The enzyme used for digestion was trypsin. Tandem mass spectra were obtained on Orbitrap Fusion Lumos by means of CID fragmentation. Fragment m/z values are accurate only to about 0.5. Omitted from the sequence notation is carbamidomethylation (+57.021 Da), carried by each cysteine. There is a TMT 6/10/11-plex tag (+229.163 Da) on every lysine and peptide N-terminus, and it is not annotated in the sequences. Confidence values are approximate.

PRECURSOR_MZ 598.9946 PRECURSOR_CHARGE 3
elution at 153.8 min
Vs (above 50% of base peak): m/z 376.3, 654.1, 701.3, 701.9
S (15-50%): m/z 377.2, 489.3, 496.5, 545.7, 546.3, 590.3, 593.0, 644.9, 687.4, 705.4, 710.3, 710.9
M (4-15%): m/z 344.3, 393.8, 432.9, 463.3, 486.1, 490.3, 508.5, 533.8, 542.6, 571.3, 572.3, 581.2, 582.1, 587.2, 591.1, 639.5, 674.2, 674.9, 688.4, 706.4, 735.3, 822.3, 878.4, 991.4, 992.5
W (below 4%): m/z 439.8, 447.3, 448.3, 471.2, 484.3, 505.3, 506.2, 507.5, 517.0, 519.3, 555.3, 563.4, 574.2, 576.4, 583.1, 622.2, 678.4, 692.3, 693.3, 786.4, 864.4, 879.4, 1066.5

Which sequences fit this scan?
STSEEDLVDTLK [0.99]

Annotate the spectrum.
376.3: y1, 377.2: y1 iso1, 489.3: y2, 490.3: y2 iso1, 496.5: b7^2, 505.3: b3, 545.7: b8^2, 581.2: y8^2, 590.3: y3, 591.1: y3 iso1, 593.0: precursor-18^3, 644.9: b10-18^2, 654.1: b10^2, 687.4: y4-18, 688.4: y4-18 iso1, 701.3: b11-18^2, 705.4: y4, 706.4: y4 iso1, 710.3: b11^2, 735.3: a5, 786.4: y5-18, 878.4: b6, 879.4: b6 iso1, 991.4: b7, 992.5: b7 iso1